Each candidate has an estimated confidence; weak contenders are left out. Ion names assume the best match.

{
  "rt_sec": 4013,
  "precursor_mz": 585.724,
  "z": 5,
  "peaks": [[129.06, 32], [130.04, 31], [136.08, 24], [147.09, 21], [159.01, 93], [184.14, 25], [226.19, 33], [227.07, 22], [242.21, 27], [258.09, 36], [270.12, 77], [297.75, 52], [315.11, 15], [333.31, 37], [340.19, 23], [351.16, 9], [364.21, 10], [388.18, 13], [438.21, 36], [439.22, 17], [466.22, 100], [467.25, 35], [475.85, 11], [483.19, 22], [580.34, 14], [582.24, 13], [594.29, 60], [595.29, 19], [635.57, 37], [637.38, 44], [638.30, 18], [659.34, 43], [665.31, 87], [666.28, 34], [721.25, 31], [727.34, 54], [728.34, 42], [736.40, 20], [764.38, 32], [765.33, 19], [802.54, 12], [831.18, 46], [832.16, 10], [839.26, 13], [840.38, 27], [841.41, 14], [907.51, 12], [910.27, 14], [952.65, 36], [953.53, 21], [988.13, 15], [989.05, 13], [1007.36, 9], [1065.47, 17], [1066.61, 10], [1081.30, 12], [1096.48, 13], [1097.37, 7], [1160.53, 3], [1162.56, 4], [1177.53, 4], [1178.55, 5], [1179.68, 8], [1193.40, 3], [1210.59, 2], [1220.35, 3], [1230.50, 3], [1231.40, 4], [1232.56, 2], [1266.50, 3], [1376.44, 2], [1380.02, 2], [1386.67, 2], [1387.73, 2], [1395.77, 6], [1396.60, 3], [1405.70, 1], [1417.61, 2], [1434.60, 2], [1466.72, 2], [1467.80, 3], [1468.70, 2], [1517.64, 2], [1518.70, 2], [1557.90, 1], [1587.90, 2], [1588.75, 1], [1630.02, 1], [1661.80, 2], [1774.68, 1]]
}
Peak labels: 129.06 a1 or y1-H2O | 136.08 b2^2+ | 147.09 y1 | 159.01 imm. W | 184.14 b3^2+ | 242.21 a2 or y4-H2O^2+ | 258.09 y2-NH3 | 270.12 b2 | 297.75 b5^2+ | 333.31 b6^2+ | 364.21 y6^2+ | 388.18 y3 | 438.21 a4 | 466.22 b4 | 467.25 b4 isotope | 475.85 b8^2+ | 483.19 y4-H2O | 582.24 precursor-H2O^5+ | 594.29 b5 | 595.29 b5 isotope | 635.57 y17^3+ | 637.38 a6 | 659.34 y18^3+ | 665.31 b6 | 666.28 b6 isotope | 727.34 y6 | 736.40 a7 | 764.38 b7 | 802.54 y14^2+ | 831.18 y15^2+ | 840.38 y7 | 841.41 y7 isotope | 952.65 y17^2+ | 988.13 y18^2+ | 1065.47 y9 | 1066.61 y9 isotope | 1081.30 y19^2+ | 1162.56 y10-NH3 | 1179.68 y10 | 1230.50 y22^2+ | 1395.77 y12 | 1396.60 y12 isotope | 1466.72 y13
Putative peptide: RIPVQAVWAGWGHASENPKLPELLQK (very strong, 99%)
Modified residues: none | Share of listed intensity explained: 75% | Bonds covered: 18 of 25 | Protein match: acetyl-CoA carboxylase (LOC108715603, A0A1L8HZX3) | Species: Xenopus laevis | Observed mass: 2923.584 Da

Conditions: organism=Xenopus laevis. Sample details: material: egg extract; extract: biotinylated H3.3 N-terminal tail peptide pull-down, streptavidin beads. Proteins were cut into peptides with trypsin. The peptide ions were fragmented by HCD; the mass spectrometer was Orbitrap Fusion. The fragment scans are low resolution (about ±0.5 m/z).